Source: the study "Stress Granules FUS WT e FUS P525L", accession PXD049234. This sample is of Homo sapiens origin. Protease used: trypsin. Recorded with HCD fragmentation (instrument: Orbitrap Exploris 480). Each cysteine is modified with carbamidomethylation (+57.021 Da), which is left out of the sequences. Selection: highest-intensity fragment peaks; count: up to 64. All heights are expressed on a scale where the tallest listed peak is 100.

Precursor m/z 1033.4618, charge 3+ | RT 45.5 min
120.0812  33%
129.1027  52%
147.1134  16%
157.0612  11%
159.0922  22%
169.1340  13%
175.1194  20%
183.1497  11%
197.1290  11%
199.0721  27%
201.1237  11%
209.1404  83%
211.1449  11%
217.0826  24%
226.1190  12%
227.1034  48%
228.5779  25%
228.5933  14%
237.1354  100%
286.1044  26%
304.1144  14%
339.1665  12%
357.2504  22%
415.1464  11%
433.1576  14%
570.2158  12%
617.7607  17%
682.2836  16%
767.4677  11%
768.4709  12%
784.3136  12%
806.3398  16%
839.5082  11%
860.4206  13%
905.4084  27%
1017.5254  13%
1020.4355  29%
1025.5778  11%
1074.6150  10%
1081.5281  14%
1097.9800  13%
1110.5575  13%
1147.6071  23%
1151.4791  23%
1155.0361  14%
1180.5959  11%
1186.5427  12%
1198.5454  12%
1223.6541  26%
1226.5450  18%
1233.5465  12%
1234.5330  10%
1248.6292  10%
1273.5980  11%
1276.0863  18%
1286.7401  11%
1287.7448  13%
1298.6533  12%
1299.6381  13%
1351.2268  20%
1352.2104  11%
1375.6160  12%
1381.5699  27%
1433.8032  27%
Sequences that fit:
#1 HVPNNEDVDMTELGDLFMHLSGVESSEP | 0.90
Modifications: none
Chemical formula: C131H200N34O49S2
Calculated monoisotopic mass: 3097.3645 Da
Matched intensity: 45%
Bond coverage: 9 of 27
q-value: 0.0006
Source protein: E3 ubiquitin-protein ligase makorin-2 (MKRN2, Q9H000)
Protein's organism: Homo sapiens
Observed mass: 3097.364 Da
Residues the ladder does not order: H1-V2, P3-D7, T11-E12, L13-H19, L20-G22, E24-P28
Ions assigned: [(237.1354, "b_2"), (209.1404, "a_2"), (227.1034, "y_2-H2O"), (120.0812, "immonium F"), (1020.4355, "b_9"), (1381.5699, "b_12"), (905.4084, "b_8"), (286.1044, "int. ESS-H2O"), (1151.4791, "b_10"), (1226.5450, "b_22(2+)"), (1276.0863, "b_23(2+)"), (617.7607, "b_11-H2O(2+)"), (806.3398, "b_7"), (682.2836, "b_12-H2O(2+)"), (304.1144, "int. ESS"), (433.1576, "int. ESSE"), (1097.9800, "b_19(2+)"), (1375.6160, "b_25-NH3(2+)"), (570.2158, "int. PNNED"), (1234.5330, "b_11-H2O")]